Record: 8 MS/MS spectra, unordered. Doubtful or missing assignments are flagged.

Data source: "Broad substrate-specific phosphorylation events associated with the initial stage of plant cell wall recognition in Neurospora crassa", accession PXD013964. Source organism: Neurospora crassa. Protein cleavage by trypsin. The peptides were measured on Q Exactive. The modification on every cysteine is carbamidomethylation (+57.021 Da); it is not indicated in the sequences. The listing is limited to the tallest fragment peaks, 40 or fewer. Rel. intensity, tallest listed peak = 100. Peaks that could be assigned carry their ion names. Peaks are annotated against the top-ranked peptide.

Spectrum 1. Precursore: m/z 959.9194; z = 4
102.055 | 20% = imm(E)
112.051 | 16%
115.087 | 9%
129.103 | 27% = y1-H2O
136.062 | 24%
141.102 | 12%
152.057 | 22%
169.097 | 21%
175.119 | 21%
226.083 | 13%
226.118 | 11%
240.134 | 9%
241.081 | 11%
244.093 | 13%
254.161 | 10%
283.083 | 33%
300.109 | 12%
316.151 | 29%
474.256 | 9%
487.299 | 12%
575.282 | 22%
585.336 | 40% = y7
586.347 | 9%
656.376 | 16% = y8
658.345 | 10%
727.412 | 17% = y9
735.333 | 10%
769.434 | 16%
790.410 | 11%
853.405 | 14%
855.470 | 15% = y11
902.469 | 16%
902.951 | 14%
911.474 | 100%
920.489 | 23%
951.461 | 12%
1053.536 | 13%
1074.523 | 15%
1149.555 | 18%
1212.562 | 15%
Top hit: LSVDETKPAPAAANGNDS[+79.9663]DAESGDEEAEEGAAAPAAGAAK selected as M+2 [very low] / LSVDETKPAPAAANGNDSDAES[+79.9663]GDEEAEEGAAAPAAGAAK selected as M+2 [very low] / LS[+79.9663]VDETKPAPAAANGNDSDAESGDEEAEEGAAAPAAGAAK selected as M+2 [very low] / LSVDET[+79.9663]KPAPAAANGNDSDAESGDEEAEEGAAAPAAGAAK selected as M+2 [very low]
The doubt is over which residue is modified.
Precursor neutral mass: 3835.648 Da (M+2 peak)

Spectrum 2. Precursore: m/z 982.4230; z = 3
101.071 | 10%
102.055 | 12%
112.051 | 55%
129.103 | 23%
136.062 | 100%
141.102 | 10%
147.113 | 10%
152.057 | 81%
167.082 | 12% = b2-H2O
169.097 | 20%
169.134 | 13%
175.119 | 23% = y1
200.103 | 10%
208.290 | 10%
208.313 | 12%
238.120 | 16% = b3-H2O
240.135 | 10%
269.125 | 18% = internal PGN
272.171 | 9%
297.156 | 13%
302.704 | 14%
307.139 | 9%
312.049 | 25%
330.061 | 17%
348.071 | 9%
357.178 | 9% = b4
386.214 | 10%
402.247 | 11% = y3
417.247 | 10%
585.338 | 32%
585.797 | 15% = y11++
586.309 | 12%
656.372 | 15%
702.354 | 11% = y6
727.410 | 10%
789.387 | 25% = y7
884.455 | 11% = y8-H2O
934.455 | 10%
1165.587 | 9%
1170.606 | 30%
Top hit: PSATTAS[+79.9663]TNGANGASAS[+79.9663]PAPGNLSANDNIR selected as M+1 [very low] / PSATT[+79.9663]ASTNGANGASAS[+79.9663]PAPGNLSANDNIR selected as M+1 [very low] / PSATTAST[+79.9663]NGANGASAS[+79.9663]PAPGNLSANDNIR selected as M+1 [very low]
The doubt is over which residue is modified.
Precursor neutral mass: 2944.247 Da (M+1 peak)

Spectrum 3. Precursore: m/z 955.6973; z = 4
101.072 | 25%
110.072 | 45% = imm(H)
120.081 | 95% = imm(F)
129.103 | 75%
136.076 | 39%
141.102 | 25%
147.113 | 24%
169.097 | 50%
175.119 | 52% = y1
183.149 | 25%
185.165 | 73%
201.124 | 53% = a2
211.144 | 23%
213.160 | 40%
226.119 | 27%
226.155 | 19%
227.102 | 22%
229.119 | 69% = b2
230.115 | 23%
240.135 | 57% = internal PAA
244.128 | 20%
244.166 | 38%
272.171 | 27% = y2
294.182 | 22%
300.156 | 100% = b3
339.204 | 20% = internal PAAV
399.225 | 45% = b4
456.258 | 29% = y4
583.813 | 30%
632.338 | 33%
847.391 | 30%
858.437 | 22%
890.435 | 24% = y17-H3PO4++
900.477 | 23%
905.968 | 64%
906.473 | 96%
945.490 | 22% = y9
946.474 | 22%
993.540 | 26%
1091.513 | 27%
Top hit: DLAVVDCSPLTLPAAVSCAPVS[+79.9663]PHSM[+15.9949]TPSSAFPSPR selected as M+2 [very low] / DLAVVDCS[+79.9663]PLTLPAAVSCAPVSPHSM[+15.9949]TPSSAFPSPR selected as M+2 [very low] / DLAVVDCSPLTLPAAVSCAPVSPHSM[+15.9949]T[+79.9663]PSSAFPSPR selected as M+2 [very low]
The doubt is over which residue is modified.
Precursor neutral mass: 3818.760 Da (M+2 peak)

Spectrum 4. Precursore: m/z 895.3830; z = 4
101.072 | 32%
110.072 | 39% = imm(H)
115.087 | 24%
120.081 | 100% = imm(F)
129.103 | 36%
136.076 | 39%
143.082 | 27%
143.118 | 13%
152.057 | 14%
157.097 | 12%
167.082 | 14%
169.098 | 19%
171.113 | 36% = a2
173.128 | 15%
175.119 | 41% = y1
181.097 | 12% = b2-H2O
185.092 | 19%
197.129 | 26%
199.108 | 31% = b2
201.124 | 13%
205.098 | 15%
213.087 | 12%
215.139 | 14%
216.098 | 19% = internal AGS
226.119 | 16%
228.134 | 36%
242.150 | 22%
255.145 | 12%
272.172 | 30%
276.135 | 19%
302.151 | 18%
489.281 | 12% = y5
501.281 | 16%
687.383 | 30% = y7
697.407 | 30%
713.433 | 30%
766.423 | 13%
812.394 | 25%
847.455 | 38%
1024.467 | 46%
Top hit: TPSSPSLNHDFFSDMSTHTNNSSTMS[+79.9663]PTAGSVR selected as M+1 [very low] / TPSS[+79.9663]PSLNHDFFSDMSTHTNNSSTMSPTAGSVR selected as M+1 [very low]
The doubt is over which residue is modified.
Precursor neutral mass: 3577.503 Da (M+1 peak)

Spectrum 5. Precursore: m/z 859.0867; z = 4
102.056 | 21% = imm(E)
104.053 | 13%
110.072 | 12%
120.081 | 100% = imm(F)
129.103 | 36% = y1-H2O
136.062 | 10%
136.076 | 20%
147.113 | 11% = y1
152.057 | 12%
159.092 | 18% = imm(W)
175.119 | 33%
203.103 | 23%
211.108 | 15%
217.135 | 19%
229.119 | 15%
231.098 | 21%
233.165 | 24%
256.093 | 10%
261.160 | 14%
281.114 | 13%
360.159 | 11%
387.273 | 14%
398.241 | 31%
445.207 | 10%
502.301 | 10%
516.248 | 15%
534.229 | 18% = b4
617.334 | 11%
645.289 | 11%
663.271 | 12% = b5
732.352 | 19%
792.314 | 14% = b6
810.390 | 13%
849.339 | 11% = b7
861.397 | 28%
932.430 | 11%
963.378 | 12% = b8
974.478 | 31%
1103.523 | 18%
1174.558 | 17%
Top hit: RFDDEEGNES[+79.9663]DVLDSWDAAEDS[+79.9663]EVEREK selected as M+2 [very low] / RFDDEEGNESDVLDS[+79.9663]WDAAEDS[+79.9663]EVEREK selected as M+2 [very low] / RFDDEEGNES[+79.9663]DVLDS[+79.9663]WDAAEDSEVEREK selected as M+2 [very low]
The doubt is over which residue is modified.
Precursor neutral mass: 3432.318 Da (M+2 peak)

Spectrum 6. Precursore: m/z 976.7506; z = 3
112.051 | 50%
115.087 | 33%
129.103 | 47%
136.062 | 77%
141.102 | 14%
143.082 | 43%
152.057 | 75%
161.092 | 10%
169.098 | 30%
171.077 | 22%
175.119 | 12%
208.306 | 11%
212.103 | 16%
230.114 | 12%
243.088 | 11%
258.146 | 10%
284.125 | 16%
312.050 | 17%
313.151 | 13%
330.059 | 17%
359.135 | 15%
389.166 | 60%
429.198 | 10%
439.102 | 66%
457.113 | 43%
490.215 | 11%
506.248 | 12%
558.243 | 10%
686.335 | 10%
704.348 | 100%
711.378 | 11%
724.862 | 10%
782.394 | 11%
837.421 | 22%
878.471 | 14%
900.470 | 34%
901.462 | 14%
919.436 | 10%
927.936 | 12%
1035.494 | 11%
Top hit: unassigned
Precursor neutral mass: 2927.230 Da

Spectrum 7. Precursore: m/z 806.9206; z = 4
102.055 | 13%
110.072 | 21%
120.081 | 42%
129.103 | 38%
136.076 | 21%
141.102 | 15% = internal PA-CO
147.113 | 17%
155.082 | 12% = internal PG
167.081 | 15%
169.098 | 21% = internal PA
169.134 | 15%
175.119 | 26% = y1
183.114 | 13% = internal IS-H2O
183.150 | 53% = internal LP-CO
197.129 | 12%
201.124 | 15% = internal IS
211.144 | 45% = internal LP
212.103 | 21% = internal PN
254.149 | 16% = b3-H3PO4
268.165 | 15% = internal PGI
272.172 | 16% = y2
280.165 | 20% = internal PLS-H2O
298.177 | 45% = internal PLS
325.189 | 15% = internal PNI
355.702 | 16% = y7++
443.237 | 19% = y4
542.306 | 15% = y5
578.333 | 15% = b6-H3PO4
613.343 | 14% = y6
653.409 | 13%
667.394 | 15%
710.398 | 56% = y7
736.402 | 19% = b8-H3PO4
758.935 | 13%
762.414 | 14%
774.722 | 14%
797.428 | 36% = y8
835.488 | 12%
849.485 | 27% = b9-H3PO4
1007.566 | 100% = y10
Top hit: VAT[+79.9663]PNISALPLS[+79.9663]PGSPGIVTAIPLSPAVGNPR selected as M+1 [low] / VAT[+79.9663]PNISALPLSPGS[+79.9663]PGIVTAIPLSPAVGNPR selected as M+1 [low]
The doubt is over which residue is modified.
Precursor neutral mass: 3223.653 Da (M+1 peak)

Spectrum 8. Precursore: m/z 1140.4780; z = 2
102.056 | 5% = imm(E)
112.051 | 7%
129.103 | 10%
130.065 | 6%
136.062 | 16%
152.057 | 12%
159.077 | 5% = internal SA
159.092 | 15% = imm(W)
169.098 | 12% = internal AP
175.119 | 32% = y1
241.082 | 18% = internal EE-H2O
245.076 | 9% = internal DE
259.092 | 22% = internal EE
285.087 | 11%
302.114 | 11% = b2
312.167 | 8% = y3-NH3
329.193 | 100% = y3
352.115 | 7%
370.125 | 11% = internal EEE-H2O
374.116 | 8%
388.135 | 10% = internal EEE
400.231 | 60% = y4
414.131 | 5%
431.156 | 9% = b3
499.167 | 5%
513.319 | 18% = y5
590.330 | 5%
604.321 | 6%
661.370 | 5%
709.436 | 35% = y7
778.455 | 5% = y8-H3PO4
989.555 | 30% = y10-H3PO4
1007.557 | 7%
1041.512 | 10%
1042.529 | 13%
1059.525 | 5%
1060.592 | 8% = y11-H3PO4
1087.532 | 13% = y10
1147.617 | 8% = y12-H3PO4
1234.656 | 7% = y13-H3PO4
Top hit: WDEEEEESSAPNS[+79.9663]PVLAPGR selected as M+1 [high]
Modifications: phosphorylation on S13
Elemental formula: C93H140N25O40P
Calculated mass: 2277.9427 Da
Precursor neutral mass: 2278.941 Da (M+1 peak)